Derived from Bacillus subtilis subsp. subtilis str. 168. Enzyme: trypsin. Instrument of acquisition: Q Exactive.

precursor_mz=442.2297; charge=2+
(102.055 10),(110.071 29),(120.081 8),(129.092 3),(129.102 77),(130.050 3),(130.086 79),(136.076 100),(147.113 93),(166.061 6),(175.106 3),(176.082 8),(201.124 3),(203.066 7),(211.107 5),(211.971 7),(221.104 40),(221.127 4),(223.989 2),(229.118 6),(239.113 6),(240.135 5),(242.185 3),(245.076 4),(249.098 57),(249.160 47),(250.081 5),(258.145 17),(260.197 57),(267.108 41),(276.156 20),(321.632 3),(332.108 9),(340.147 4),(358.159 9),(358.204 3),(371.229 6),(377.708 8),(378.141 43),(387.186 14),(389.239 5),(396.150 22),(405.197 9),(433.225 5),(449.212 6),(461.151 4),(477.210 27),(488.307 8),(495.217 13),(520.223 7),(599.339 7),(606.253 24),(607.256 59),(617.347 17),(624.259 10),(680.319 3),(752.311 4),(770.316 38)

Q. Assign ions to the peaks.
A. 147.113 [y1+]; 260.197 [y2+]; 389.239 [y3+]; 488.307 [y4+]; 617.347 [y5+]; 377.708 [y6++]; 267.108 [b2+]; 396.150 [b3+]; 495.217 [b4+]; 624.259 [b5+]; 129.102 [y1-H2O+]; 130.086 [y1-NH3+]; 242.185 [y2-H2O+]; 371.229 [y3-H2O+]; 599.339 [y5-H2O+]; 249.098 [b2-H2O+]; 378.141 [b3-H2O+]; 477.210 [b4-H2O+]; 606.253 [b5-H2O+]; 102.055 [a1+]; 239.113 [a2+]; 433.225 [precursor-H2O++]; 201.124 [EV-CO internal]; 211.107 [EV-H2O internal]; 229.118 [EV internal]; 340.147 [EVE-H2O internal]; 358.159 [EVE internal]; 110.071 [Imm-H]

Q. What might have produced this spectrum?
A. EHEVEIK [99%]